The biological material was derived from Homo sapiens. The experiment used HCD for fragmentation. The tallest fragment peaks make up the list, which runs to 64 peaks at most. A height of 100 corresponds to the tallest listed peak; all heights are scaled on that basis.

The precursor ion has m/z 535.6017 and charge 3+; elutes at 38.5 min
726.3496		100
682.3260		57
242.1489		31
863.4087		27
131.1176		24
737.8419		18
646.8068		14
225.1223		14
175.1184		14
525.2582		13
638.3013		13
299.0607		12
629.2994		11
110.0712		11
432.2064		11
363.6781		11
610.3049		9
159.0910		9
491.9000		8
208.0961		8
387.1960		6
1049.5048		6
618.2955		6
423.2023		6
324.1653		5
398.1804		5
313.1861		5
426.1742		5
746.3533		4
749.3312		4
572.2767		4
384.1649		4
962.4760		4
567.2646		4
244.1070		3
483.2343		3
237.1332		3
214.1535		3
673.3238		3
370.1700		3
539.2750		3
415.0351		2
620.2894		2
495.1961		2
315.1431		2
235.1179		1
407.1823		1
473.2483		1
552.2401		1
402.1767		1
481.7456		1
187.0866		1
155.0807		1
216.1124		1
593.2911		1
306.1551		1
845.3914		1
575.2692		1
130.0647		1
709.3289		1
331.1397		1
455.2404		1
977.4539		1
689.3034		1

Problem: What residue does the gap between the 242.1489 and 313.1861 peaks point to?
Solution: Difference 71.0372, in line with alanine (A) (residue mass 71.0371).

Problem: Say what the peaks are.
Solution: 726.35: y7, 682.33: y13++, 242.15: b2, 863.41: y8, 737.84: y14-NH3++, 646.81: y12++, 225.12: b2-NH3, 175.12: y1, 525.26: y10++, 629.30: y6, 110.07: imm(H), 432.21: y8++, 363.68: y7++, 159.09: imm(W), 387.20: y3, 1049.50: y10, 618.30: y11++, 423.20: y8-H2O++, 324.17: internal SVH, 313.19: b3, 746.35: y14++, 572.28: y5, 962.48: y9, 244.11: internal GW, 237.13: internal VH, 214.15: a2, 673.32: y13-H2O++, 370.17: y3-NH3, 315.14: internal AGW, 235.12: internal HP, 552.24: internal PGGQPD, 402.18: internal AGWS, 481.75: y9++, 155.08: internal PG, 216.11: internal GW-CO, 306.16: internal SVH-H2O, 845.39: y8-H2O, 709.33: y7-NH3, 331.14: internal GWS

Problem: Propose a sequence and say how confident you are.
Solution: LQAGWSVHPGGQPDR (confidence 99%)